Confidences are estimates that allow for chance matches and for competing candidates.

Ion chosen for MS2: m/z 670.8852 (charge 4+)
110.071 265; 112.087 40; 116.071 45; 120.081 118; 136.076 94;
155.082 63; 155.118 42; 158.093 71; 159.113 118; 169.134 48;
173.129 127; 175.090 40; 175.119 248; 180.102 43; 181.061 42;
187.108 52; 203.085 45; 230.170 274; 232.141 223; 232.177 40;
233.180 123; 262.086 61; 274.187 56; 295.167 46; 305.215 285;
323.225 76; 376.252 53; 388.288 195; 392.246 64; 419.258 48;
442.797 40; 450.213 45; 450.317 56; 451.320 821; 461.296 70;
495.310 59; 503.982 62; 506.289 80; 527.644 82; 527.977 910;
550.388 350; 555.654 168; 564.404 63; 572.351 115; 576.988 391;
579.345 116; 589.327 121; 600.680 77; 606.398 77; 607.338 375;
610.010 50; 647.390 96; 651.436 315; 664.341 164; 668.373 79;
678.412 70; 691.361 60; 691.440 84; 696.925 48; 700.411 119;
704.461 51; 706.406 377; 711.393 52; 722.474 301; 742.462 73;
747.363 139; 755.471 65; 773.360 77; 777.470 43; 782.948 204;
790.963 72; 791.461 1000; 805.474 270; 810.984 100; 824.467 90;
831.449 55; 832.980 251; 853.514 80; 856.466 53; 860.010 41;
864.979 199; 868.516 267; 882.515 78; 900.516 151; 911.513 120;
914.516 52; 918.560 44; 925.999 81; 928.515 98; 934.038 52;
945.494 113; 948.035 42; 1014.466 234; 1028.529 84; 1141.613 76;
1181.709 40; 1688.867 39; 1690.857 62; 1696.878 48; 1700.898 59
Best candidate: [TMTpro]-GRLNRLPAAGVGDM[Oxidation]VMATVK[TMTpro]
Confidence in the match: 90%
PTMs: a TMTpro tag on the N-terminus, oxidation on M14 and a TMTpro tag on K20 | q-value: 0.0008 | Precursor neutral mass: 2679.512 Da | Residues whose order the peaks leave open: G1-D13
Ions assigned: 112.087: Imm-R-NH3, 305.215: whole tag, 451.320: y1+, 527.977: b13+++, 550.388: y2+, 576.988: b14+++, 610.010: b15+++, 647.390: b10-NH3++, 651.436: y3+, 696.925: b11-NH3++, 704.461: y4-H2O+, 722.474: y4+, 782.948: b13-NH3++, 791.461: b13++, 853.514: y5+, 856.466: b14-NH3++, 864.979: b14++, 914.516: b15++

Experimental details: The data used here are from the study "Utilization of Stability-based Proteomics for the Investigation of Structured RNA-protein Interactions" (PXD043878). organism=Homo sapiens. Sample details: strain: LNCaP; material: nuclear lysate. Enzyme used for proteolysis: trypsin. Fragmentation was carried out by HCD, with Orbitrap Exploris 480 as the instrument.